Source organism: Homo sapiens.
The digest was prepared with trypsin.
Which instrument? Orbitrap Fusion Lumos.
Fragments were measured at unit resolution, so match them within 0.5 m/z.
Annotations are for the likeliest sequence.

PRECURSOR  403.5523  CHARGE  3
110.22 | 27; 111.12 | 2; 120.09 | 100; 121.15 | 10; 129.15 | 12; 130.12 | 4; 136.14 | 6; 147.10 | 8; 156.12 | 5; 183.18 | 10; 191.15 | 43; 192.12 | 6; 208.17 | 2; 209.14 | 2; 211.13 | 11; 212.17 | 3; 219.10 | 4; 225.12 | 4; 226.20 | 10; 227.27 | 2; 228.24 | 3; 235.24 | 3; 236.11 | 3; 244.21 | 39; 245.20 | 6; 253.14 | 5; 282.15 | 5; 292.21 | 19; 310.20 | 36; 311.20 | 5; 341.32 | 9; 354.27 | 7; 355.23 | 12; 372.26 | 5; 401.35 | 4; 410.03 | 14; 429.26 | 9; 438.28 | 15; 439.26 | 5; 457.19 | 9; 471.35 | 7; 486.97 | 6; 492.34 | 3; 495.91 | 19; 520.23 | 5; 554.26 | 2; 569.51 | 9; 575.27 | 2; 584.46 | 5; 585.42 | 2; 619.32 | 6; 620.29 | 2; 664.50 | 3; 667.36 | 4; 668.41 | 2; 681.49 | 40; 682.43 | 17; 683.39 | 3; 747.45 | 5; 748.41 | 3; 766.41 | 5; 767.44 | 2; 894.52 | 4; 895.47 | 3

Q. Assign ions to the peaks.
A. y1 = 147.10; y2 = 244.21; y3 = 372.26; y4 = 471.35; y5 = 584.46; y6 = 681.49; y6++ = 341.32; y7++ = 410.03; y9++ = 495.91; y10++ = 569.51; b2 = 219.10; y1-H2O = 129.15; y2-H2O = 226.20; y3-H2O = 354.27; y3-NH3 = 355.23; a2 = 191.15; immonium H = 110.22; immonium F = 120.09; y5 isotope = 585.42; y6 isotope = 682.43

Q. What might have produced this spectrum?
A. AFGDHPIVQPK
Chance of being right: 0.99

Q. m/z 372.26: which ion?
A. m/z: 372.26 | Ion: y3 | Description: the last 3 residues (QPK), charge 1+

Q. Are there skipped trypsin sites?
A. None present.